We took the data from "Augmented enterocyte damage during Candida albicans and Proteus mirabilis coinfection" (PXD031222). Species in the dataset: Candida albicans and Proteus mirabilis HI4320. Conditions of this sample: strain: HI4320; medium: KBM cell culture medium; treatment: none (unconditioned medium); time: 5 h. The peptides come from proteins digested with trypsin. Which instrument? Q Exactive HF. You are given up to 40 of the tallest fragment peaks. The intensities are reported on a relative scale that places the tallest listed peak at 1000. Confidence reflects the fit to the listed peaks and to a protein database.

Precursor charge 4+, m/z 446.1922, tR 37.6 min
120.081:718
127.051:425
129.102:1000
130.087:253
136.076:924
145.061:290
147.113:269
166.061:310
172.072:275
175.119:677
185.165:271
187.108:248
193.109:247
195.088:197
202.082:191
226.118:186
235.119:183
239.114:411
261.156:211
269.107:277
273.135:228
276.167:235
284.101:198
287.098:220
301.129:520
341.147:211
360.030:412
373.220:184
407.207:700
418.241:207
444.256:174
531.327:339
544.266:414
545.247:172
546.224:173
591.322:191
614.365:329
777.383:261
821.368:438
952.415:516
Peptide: GSGNDVYHMNYHMTR, firm
Formula: C74H108N24O24S2; Monoisotopic mass: 1780.7410 Da; Error: -0.7 ppm; Intensity explained: 37%; Bond coverage: 8 of 14; Protein match: Conjugal transfer protein (pilX4, B1VJ47); Measured neutral mass: 1780.740 Da; Order not fixed by the main ion series: G1-S2, N4-H8, N10-Y11
Assignments:
y1	175.119
y2	276.167
y3	407.207
y4	544.266
y6	821.368
y7	952.415
b2	145.061
b3	202.082
b2-H2O	127.051
int GND	287.098
imm. Y	136.076